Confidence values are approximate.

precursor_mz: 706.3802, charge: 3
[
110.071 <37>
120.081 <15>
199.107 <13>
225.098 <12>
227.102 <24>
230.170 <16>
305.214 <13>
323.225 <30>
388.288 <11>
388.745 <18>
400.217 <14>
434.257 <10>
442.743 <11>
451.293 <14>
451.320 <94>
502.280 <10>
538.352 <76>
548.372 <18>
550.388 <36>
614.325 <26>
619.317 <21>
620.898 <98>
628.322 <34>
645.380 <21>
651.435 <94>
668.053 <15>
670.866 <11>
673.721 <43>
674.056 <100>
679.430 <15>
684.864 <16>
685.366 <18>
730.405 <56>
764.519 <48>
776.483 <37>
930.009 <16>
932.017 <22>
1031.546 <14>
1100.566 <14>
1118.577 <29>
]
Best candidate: (+304.21)-ENLS(+79.97)PGFSHLLSK(+304.21)
ID confidence: secure, 99%
Molecular formula: C80[13C]14H152N19[15N]4O29P
Theoretical neutral mass: 2116.1215 Da
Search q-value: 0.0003
Protein's organism: Homo sapiens
Neutral mass: 2116.119 Da
Residues the ladder does not order: N2-S4, P5-S8
Fragment matches:
[
110.071 <37> <imm. H>
120.081 <15> <imm. F>
199.107 <13> <unassigned>
225.098 <12> <int. SH>
227.102 <24> <unassigned>
230.170 <16> <unassigned>
305.214 <13> <intact tag>
323.225 <30> <unassigned>
388.288 <11> <unassigned>
388.745 <18> <unassigned>
400.217 <14> <unassigned>
434.257 <10> <b1>
442.743 <11> <unassigned>
451.293 <14> <y5(2+)>
451.320 <94> <y1>
502.280 <10> <unassigned>
538.352 <76> <y2>
548.372 <18> <unassigned>
550.388 <36> <unassigned>
614.325 <26> <unassigned>
619.317 <21> <unassigned>
620.898 <98> <unassigned>
628.322 <34> <b9-H3PO4(2+)>
645.380 <21> <y9(2+)>
651.435 <94> <y3>
668.053 <15> <unassigned>
670.866 <11> <unassigned>
673.721 <43> <precursor-H3PO4(3+)>
674.056 <100> <precursor-H3PO4(3+) isotope>
679.430 <15> <unassigned>
684.864 <16> <b10-H3PO4(2+)>
685.366 <18> <b10-H3PO4(2+) isotope>
730.405 <56> <b4-H3PO4>
764.519 <48> <y4>
776.483 <37> <unassigned>
930.009 <16> <unassigned>
932.017 <22> <unassigned>
1031.546 <14> <b7-H3PO4>
1100.566 <14> <unassigned>
1118.577 <29> <b8-H3PO4>
]

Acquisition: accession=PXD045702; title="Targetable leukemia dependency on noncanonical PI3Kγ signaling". The sample analysed here came from Homo sapiens. Sample conditions: extract: phosphopeptide enrichment (Fe-NTA). Proteins were subjected to digestion with trypsin. Acquisition: HCD on Orbitrap Fusion Lumos.